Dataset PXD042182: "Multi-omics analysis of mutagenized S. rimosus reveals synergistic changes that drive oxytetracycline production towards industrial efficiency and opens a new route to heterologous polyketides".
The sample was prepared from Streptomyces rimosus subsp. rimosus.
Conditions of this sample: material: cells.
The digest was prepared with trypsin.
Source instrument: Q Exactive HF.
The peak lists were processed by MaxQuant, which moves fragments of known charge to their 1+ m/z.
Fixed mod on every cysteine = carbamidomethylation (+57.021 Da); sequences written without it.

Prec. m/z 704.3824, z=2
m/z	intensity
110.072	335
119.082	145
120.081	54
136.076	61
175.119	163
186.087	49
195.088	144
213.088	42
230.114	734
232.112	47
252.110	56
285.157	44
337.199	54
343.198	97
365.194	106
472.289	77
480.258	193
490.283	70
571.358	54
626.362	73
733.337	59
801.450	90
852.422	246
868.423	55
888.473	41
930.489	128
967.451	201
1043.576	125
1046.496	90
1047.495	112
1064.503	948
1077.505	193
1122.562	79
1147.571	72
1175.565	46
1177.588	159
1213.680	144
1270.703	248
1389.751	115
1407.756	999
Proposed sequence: HGGLLETEVPSLR
Chance of being right: 0.99
PTMs: none; Molecular formula: C61H102N18O20; Calculated monoisotopic mass: 1406.7518 Da; Matched intensity: 40%; Bond coverage: 9 of 12; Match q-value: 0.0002; Organism: Streptomyces rimosus; Order not shown by the fragments: T7-E8, P10-L12
Matched peaks:
110.072	335	imm H
119.082	145	?
120.081	54	?
136.076	61	?
175.119	163	y1
186.087	49	?
195.088	144	b2
213.088	42	?
230.114	734	?
232.112	47	?
252.110	56	b3
285.157	44	?
337.199	54	a4
343.198	97	?
365.194	106	b4
472.289	77	y4
480.258	193	?
490.283	70	?
571.358	54	y5
626.362	73	?
733.337	59	?
801.450	90	y7
852.422	246	?
868.423	55	?
888.473	41	?
930.489	128	y8
967.451	201	?
1043.576	125	y9
1046.496	90	?
1047.495	112	?
1064.503	948	?
1077.505	193	?
1122.562	79	?
1147.571	72	?
1175.565	46	?
1177.588	159	?
1213.680	144	y11
1270.703	248	y12
1389.751	115	?
1407.756	999	prec